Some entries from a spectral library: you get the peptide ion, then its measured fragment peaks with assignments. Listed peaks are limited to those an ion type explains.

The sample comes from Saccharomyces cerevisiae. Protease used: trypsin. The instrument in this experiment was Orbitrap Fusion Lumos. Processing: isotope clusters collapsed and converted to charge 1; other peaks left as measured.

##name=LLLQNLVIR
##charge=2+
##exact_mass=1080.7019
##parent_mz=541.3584
| M/Z | height | annotation |
| --- | --- | --- |
| 199.180 | 447 | a2 |
| 227.175 | 248 | b2 |
| 228.135 | 33 | internal NL |
| 242.150 | 73 | internal LQ |
| 288.204 | 51 | y2 |
| 356.195 | 27 | internal LQN |
| 387.272 | 55 | y3 |
| 428.277 | 37 | y7 2+ |
| 500.356 | 78 | y4 |
| 614.399 | 420 | y5 |
| 725.435 | 77 | y6-NH3 |
| 742.458 | 571 | y6 |
| 855.542 | 1000 | y7 |
| 968.626 | 139 | y8 |
END
Conf.: very high, 99%

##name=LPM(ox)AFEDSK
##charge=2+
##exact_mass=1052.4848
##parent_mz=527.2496
| M/Z | height | annotation |
| --- | --- | --- |
| 183.149 | 52 | a2 |
| 211.144 | 32 | b2 |
| 216.135 | 84 | y2-H2O |
| 234.145 | 276 | y2 |
| 461.702 | 45 | y8-H2O 2+ |
| 495.252 | 59 | p-CH4SO 2+ |
| 625.284 | 69 | y5 |
| 696.322 | 181 | y6 |
| 707.272 | 129 | internal PM(ox)AFED |
| 756.358 | 39 | b7-CH4SO |
| 779.360 | 105 | y7-CH4SO |
| 820.357 | 68 | b7 |
| 843.358 | 158 | y7 |
| 876.412 | 208 | y8-CH4SO |
| 940.410 | 1000 | y8 |
| 1053.494 | 285 | p |
END
Conf.: very high, 99%